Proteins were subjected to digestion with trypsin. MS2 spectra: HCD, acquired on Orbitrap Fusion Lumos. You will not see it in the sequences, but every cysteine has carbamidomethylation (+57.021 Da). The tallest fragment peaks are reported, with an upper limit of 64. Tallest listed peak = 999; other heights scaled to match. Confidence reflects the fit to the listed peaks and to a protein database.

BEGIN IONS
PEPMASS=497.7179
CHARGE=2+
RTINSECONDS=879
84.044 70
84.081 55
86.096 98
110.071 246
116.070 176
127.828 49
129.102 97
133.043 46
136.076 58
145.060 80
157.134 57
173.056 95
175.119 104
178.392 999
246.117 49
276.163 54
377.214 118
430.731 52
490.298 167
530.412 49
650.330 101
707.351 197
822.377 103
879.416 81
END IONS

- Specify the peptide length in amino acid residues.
  It has 9 residues.

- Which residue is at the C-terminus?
  Arginine, i.e. R.

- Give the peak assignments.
  86.096 immonium L/I, 133.043 immonium C(cam), 145.060 a2, 173.056 b2, 175.119 y1, 276.163 y2, 377.214 y3, 490.298 y4, 650.330 y5, 707.351 y6, 822.377 y7

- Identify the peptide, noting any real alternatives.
  DGDGCITTR (99%)

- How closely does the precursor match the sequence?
  Theory gives m/z 497.7166; the error is then +2.7 ppm.